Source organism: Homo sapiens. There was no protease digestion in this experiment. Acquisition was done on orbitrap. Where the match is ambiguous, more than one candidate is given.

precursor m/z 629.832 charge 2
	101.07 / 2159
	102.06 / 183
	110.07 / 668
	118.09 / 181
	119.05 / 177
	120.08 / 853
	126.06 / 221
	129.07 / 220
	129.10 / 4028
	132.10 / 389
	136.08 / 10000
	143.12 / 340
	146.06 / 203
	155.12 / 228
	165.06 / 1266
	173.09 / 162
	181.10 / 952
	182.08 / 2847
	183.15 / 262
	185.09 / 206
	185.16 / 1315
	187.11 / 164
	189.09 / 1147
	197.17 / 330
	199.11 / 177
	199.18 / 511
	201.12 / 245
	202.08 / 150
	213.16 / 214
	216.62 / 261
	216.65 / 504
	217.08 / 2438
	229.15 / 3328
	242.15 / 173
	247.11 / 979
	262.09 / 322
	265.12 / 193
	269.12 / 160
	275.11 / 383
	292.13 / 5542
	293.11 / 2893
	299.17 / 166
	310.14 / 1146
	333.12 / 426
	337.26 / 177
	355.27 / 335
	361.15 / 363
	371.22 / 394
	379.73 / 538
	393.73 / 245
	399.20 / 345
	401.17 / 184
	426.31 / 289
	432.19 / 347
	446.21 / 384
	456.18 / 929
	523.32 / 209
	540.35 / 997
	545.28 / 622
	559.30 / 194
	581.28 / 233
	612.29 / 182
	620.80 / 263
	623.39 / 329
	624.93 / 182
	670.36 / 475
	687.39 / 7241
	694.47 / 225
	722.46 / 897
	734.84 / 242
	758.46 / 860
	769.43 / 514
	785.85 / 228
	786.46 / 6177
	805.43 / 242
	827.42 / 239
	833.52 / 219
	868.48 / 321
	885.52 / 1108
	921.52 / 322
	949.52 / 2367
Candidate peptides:
1. KLLANM[Oxidation]VYQY (99%)
Molecular formula: C58H91N13O16S
Monoisotopic mass: 1257.6427 Da
Share of listed intensity explained: 64%
Bonds covered: 7 of 9
From protein: Proteasome subunit beta type-5 (PSMB5, P28074)
Taxon: Homo sapiens
Order taken from the database: K1-L3
Fragment annotation:
ion	m/z
Q immonium	101.07
Y immonium	136.08
y1	182.08
int NM[Oxidation]	262.09
y2-H2O	292.13
y2-NH3	293.11
int LAN	299.17
y2	310.14
int ANM[Oxidation]	333.12
b3-H2O	337.26
b3	355.27
int NM[Oxidation]V	361.15
b7++	393.73
b4	426.31
int ANM[Oxidation]V	432.19
int LANM[Oxidation]	446.21
y3-NH3	456.18
b5-NH3	523.32
b5	540.35
b6-NH3	670.36
b6	687.39
b7-CH4SO	722.46
a7	758.46
b7-NH3	769.43
b7	786.46
b8-CH4SO	885.52
a8	921.52
b8	949.52